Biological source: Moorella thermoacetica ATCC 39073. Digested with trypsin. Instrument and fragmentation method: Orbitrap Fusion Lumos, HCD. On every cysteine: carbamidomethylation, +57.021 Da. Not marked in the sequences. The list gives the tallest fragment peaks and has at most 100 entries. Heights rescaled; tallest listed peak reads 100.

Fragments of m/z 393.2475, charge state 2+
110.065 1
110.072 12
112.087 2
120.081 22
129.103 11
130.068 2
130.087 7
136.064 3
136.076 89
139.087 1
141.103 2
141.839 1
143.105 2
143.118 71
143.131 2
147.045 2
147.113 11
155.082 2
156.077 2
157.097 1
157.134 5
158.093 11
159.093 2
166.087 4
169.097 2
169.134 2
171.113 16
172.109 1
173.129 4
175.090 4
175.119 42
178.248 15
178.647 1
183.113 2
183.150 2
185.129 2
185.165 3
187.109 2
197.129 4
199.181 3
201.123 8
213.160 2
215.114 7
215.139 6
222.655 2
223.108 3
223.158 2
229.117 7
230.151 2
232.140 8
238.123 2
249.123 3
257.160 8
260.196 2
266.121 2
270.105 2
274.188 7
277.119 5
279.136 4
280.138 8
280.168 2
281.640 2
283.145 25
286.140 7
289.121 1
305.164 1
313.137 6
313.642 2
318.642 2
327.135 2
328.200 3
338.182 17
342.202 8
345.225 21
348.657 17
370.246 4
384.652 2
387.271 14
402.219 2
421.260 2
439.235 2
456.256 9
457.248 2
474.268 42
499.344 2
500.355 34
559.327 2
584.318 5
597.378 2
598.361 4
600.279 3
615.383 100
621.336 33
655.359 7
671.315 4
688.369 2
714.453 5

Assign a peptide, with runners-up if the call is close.
AVDLLVR
Confidence: 99%

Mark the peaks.
y1 (175.12) | y2 (274.19) | y3 (387.27) | y4 (500.36) | y5 (615.38) | y6 (714.45) | b2 (171.11) | b3 (286.14) | y1-17 (158.09) | y2-17 (257.16) | y3-17 (370.25) | y5-18 (597.38) | y5-17 (598.36) | a2 (143.12) | int(DLL) (342.20) | Imm-R-17 (112.09)

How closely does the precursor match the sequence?
The calculated value is m/z 393.2476, and the resulting error is -0.3 ppm.

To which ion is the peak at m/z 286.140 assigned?
m/z 286.140, ion b3, the first 3 residues (AVD), charge 1+.

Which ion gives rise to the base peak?
m/z 615.383: y5, the last 5 residues (DLLVR), charge 1+.